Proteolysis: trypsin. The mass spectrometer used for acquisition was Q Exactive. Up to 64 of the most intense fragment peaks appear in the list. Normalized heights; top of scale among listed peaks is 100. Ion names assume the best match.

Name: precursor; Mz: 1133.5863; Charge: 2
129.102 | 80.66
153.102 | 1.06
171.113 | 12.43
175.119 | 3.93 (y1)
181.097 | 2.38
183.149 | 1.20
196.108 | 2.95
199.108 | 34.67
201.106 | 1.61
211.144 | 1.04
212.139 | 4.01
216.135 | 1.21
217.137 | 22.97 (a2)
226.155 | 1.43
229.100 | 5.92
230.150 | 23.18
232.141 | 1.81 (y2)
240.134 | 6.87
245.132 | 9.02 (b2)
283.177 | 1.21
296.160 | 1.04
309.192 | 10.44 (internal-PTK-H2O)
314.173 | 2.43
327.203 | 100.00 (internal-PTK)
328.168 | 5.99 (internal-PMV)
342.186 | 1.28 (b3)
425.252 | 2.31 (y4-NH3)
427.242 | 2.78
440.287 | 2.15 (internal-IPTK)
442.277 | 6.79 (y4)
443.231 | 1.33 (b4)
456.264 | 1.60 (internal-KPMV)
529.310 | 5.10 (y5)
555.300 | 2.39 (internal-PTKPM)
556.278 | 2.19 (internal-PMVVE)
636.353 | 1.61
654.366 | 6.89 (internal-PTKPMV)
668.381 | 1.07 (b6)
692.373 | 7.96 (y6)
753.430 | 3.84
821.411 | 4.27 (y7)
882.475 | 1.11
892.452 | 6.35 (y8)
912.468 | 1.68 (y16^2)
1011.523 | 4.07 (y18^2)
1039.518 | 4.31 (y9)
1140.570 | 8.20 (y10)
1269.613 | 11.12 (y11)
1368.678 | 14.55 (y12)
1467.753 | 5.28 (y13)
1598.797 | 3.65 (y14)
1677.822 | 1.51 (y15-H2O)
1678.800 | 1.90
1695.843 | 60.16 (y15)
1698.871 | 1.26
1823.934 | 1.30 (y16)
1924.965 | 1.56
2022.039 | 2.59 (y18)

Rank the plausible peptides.
MIPTKPMVVETFAEYSPLGR
Reliability: secure, 99%